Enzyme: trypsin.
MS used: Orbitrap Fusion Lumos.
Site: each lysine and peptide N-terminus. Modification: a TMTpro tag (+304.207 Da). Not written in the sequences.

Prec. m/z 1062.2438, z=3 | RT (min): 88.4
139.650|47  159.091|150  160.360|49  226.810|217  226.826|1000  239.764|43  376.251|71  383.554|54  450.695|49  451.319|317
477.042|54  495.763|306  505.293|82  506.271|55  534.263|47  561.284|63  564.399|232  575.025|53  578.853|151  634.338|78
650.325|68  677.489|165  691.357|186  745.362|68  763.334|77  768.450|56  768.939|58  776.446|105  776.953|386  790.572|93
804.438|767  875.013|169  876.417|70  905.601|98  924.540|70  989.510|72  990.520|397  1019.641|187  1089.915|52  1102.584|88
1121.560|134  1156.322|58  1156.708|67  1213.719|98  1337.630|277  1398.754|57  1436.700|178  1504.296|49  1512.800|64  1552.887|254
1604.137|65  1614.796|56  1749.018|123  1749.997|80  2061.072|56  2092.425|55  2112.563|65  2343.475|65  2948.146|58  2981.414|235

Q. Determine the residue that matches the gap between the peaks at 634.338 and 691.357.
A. The spacing comes out at 57.019. That corresponds to glycine (G), residue mass 57.021.

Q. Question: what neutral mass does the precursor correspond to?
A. It comes to 3183.710 Da, via (m/z − 1.00728) × 3.

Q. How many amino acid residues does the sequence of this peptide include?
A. Residues: 23.

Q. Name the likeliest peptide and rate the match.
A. AEEGIWMTDVPVPELGHNDLLIK (confidence 0.99)

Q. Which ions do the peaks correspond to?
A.
b5	804.438
b6	990.520
y11^2	776.953
y1	451.319
b9	1337.630
y11	1552.887
y2	564.399
y6	1019.641
b4	691.357
b10	1436.700
y13^2	875.013
y3	677.489
y7^2	578.853
imm. W	159.091
b7	1121.560
y13	1749.018
a5	776.446
y5	905.601
y8	1213.719
y4	790.572
b2	505.293
b3	634.338
b1	376.251
y14^2	924.540
y7	1156.708
b12-18	1614.796
internal PELGH	534.263